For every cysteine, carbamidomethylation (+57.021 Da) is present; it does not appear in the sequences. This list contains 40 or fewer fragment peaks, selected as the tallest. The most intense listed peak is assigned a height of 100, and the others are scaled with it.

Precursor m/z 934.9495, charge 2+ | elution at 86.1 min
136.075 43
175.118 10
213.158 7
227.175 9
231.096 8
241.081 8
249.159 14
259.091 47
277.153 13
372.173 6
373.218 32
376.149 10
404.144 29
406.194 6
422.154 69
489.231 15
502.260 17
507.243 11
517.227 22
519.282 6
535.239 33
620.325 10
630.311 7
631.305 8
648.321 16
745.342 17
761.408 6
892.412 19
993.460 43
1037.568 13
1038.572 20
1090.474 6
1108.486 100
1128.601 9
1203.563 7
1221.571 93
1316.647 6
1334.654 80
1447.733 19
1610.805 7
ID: EEYILLDTFNEEPTR, probability 0.99
Modifications: none
Monoisotopic mass: 1867.8840 Da
Error: +0.3 ppm
Bond coverage: 12 of 14
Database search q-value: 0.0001
Observed mass: 1867.884 Da
Peaks accounted for: y1 at 175.118, y3 at 373.218, y4 at 502.260, y5 at 631.305, y6 at 745.342, y7 at 892.412, y8 at 993.460, y9 at 1108.486, y10 at 1221.571, y11 at 1334.654, y12 at 1447.733, y13 at 1610.805, b2 at 259.091, b3 at 422.154, b4 at 535.239, b5 at 648.321, b6 at 761.408, y9-H2O at 1090.474, y10-H2O at 1203.563, y11-H2O at 1316.647, b2-H2O at 241.081, b3-H2O at 404.144, b4-H2O at 517.227, b5-H2O at 630.311, a2 at 231.096, a4 at 507.243, a5 at 620.325, int. IL at 227.175, int. YI-CO at 249.159, int. YI at 277.153, int. EYI at 406.194, int. EYIL at 519.282, Y immonium at 136.075

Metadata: Sample: Marchantia polymorpha. Sample conditions: run type: fraction series; material: thallus with rhizoids; pooled conditions: Tak-1, Tak-2, Mpfer-1, Mpmri-1; extract: strong cation exchange fractionation; fraction: SCX fraction 6. Protease used: trypsin. Spectra from Q Exactive Plus, fragmentation method HCD.